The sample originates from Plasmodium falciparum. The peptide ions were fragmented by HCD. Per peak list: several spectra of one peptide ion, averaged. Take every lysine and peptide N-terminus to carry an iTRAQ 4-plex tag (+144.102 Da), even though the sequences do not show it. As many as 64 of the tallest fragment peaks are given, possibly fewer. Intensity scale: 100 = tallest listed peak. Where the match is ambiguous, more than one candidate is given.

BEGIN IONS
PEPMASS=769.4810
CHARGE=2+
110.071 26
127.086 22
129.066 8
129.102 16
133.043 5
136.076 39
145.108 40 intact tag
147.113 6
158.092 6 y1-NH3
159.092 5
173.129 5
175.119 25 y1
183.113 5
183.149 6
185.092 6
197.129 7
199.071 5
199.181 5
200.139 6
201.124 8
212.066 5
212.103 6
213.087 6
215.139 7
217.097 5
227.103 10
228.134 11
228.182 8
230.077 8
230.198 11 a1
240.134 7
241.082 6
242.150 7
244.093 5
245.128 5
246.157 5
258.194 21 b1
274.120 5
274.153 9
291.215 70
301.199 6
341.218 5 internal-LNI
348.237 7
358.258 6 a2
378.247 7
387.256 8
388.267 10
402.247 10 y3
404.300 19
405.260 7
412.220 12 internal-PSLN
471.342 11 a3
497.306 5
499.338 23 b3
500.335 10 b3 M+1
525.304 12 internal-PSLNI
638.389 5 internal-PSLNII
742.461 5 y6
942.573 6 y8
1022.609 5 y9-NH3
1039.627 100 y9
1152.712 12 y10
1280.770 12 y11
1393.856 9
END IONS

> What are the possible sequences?
LQIPSLNIIQVR
Confidence in the match: almost certain

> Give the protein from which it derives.
Pyridoxal 5'-phosphate synthase subunit PDX2 (PDX2, Q8IIK4), residues 25 to 36.

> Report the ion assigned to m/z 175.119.
The signal at m/z 175.119 corresponds to y1, namely the last residue (R), charge 1+.

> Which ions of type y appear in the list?
y1, y3, y6, y8, y9, y10 and y11.

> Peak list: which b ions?
b1 and b3.